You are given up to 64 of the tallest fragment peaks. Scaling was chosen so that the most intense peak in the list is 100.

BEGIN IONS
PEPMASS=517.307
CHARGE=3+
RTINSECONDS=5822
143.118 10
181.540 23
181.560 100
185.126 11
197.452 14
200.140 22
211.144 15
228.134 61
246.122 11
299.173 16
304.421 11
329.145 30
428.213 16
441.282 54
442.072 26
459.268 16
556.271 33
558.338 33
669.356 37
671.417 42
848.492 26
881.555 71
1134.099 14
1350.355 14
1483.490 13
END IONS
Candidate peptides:
  [Carbamidomethyl]-AVAEQIPLLVQGVR | likely, 70%
Peak identities: {"881.555": "y8", "228.134": "b2", "441.282": "y8++", "671.417": "y6", "669.356": "b6", "556.271": "b5", "558.338": "y5", "329.145": "internal AEQ", "200.140": "a2", "299.173": "b3", "459.268": "y4", "428.213": "b4", "211.144": "internal IP"}

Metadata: The sample was sourced from Mus musculus. Sample details: strain: immortalized bone-marrow-derived macrophages (iBMDM); material: cells; genotype: wild type; treatment: Pam3CSK4 priming then transfected Kdo2-lipid A (double stimulation); time: 6 h priming then 24 h transfection. Peptides were generated by digestion with trypsin. For these measurements the instrument was LTQ Orbitrap Elite and fragmentation was done by HCD.